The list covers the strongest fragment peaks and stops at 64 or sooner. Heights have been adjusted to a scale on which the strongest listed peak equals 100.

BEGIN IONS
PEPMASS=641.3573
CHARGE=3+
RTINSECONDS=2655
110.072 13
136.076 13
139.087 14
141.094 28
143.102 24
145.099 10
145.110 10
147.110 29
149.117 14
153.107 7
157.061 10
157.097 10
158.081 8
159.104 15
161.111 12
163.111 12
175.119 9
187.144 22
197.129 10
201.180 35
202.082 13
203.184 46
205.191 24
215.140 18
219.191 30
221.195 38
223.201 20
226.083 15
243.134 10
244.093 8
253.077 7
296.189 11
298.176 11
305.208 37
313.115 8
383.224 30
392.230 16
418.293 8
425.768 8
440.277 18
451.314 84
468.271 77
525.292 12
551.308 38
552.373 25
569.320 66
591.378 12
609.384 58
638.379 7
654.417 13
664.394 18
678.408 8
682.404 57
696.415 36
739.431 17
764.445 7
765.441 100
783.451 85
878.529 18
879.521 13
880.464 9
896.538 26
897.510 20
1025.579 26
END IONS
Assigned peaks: 451.31 y1 +K(itraq8); 552.37 y2 +T; 609.38 y3 +G; 696.42 y4 +S; 392.23 y5++ +S; 468.27 b1 +(itraq8)-Y; 569.32 b2 +T; 682.40 b3 +L; 783.45 b4 +T; 896.54 b5 +L; 1025.58 b6 +E; 591.38 y3-H2O; 296.19 y3-H2O++; 678.41 y4-H2O; 383.22 y5-H2O++; 880.46 y6-NH3; 551.31 b2-H2O; 664.39 b3-H2O; 765.44 b4-H2O; 878.53 b5-H2O; 440.28 a1; 654.42 a3; 187.14 TL-CO internal; 197.13 TL-H2O internal; 202.08 NS internal; 215.14 TL internal; 226.08 EN-H2O internal; 243.13 LE internal; 244.09 EN internal; 136.08 imm Y
Matches:
1) (itraq8)-YTLTLENSSGTK(itraq8) [0.99]
Formula: C70[13C]14H140N20[15N]2O28
Error: -6.1 ppm
Bond coverage: 11 of 11
Precursor neutral mass: 1921.050 Da
Order not fixed by the main ion series: none

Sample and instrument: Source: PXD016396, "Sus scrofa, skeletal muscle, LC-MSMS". Biological source: Sus scrofa domesticus. The peptides come from proteins digested with trypsin. Run on Orbitrap Fusion, fragmented with HCD.